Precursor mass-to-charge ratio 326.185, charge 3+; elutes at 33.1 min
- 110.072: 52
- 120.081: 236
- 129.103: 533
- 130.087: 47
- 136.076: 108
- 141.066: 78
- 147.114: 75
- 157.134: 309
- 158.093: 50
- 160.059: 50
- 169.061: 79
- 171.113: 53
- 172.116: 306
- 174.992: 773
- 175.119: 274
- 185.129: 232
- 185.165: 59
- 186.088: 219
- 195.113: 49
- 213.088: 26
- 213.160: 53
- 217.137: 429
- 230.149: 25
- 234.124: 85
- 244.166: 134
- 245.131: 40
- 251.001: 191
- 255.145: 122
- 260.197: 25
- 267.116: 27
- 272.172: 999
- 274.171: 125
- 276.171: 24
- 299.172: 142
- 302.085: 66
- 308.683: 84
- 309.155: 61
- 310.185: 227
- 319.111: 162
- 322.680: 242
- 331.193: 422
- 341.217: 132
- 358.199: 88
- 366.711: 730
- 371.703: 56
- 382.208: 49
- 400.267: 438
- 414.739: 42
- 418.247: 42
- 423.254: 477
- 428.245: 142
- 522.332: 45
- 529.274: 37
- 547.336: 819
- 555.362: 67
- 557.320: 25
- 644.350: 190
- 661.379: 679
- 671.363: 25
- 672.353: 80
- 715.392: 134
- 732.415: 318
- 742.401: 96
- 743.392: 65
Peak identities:
120.081: imm F
157.134: internal LA-CO
158.093: y1-NH3
175.119: y1
185.129: internal LA
186.088: internal AN
217.137: a2
245.131: b2
255.145: y2-NH3
272.172: y2
274.171: y4++
276.171: internal FK
299.172: internal LAN
322.680: y5-NH3++
331.193: y5++
358.199: y6-NH3++
366.711: y6++
400.267: y3
414.739: y7-NH3++
423.254: y7++
547.336: y4
644.350: y5-NH3
661.379: y5
715.392: y6-NH3
732.415: y6
Top hit: MLANFKPR
Match probability: 99%
Not ruled out: n/a
Formula: C44H73N13O10S
Bonds covered: 7 of 7
From protein: Gigaxonin (GAN, Q9H2C0)
Position in protein: 262-269

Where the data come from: Species of origin: Homo sapiens. The data were collected using HCD fragmentation.